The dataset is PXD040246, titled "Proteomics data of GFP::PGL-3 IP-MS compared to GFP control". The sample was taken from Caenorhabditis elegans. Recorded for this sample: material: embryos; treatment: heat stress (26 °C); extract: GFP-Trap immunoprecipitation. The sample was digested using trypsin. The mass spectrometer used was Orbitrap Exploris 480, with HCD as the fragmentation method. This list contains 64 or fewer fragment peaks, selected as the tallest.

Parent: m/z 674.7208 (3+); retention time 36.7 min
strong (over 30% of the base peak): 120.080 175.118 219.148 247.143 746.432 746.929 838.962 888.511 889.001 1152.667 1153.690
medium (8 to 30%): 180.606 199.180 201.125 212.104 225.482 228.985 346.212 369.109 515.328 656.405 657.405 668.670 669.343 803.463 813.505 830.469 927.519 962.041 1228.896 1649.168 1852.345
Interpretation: VFVANPNKPKPISDILNR
P(correct): 0.99
Other possibilities: none
Mods: none
Precursor mass error: -0.8 ppm
From protein: MO25 (MOuse embryo scaffolding Protein) homolog (mop-25.1, Q21643)
Species: Caenorhabditis elegans
Precursor neutral mass: 2021.141 Da
Residues the ladder does not order: A4-N5, P6-K8, P9-K10, I12-D14, I15-N17
Ions assigned: 120.080 immonium F; 175.118 y1; 212.104 internal NP; 219.148 a2; 247.143 b2; 346.212 b3; 515.328 y4; 746.432 y13²⁺; 746.929 y13²⁺ iso1; 830.469 y7; 888.511 y16²⁺; 927.519 y8; 962.041 y17²⁺; 1152.667 y10